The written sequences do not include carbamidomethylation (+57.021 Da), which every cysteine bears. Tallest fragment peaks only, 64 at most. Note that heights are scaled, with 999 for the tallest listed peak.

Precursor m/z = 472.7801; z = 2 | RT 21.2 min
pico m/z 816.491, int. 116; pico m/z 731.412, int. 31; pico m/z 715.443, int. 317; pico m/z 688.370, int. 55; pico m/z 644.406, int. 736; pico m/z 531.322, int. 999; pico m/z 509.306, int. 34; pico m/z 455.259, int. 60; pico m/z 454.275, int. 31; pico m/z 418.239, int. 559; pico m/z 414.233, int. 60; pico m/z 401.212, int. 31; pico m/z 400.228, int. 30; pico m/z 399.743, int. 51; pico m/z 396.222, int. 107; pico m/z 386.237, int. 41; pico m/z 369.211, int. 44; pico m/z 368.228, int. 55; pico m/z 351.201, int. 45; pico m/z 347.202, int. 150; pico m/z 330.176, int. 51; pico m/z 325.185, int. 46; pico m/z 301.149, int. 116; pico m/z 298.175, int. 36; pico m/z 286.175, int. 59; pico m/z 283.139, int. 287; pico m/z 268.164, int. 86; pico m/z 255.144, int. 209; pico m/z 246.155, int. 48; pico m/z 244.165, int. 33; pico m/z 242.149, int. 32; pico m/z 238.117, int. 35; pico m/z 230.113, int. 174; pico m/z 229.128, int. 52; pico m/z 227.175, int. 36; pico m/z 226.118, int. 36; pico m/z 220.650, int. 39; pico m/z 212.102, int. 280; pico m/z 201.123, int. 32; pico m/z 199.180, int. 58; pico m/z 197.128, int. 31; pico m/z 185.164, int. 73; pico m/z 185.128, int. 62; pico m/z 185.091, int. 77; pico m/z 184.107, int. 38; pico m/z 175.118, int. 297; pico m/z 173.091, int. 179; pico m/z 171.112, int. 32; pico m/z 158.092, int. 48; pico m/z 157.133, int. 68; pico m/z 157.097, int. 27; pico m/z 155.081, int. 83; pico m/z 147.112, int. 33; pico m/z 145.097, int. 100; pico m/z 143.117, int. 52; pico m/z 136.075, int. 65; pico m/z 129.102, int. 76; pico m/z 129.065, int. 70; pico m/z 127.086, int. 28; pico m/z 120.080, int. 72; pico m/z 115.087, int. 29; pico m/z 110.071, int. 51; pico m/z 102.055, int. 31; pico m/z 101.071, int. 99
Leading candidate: GATALLATAR
Certainty: secure
Runners-up: n/a
Modifications: none
Error: +0.6 ppm
Bonds covered: 8 of 9
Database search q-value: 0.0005
Precursor neutral mass: 943.546 Da
Order not fixed by the main ion series: G1-A2
Peak assignments: y1 at 175.118 | y2 at 246.155 | y3 at 347.202 | y4 at 418.239 | y5 at 531.322 | y6 at 644.406 | y7 at 715.443 | y8 at 816.491 | b2 at 129.065 | b3 at 230.113 | b4 at 301.149 | b5 at 414.233 | y1-NH3 at 158.092 | y2-NH3 at 229.128 | y3-NH3 at 330.176 | y4-H2O at 400.228 | y4-NH3 at 401.212 | y8-H2O++ at 399.743 | b3-H2O at 212.102 | b4-H2O at 283.139 | b5-H2O at 396.222 | b6-H2O at 509.306 | a2 at 101.071 | a5 at 386.237 | int(AT-CO) at 145.097 | int(AT-H2O) at 155.081 | int(AL-CO) at 157.133 | int(AT) at 173.091 | int(AL) at 185.128 | int(LL-CO) at 199.180 | int(LL) at 227.175 | int(TAL-H2O) at 268.164 | int(TAL) at 286.175

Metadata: Conditions of this sample: organism: Homo sapiens; material: ancient dental calculus; protein fraction: insoluble (GuHCl). Protein cleavage by trypsin.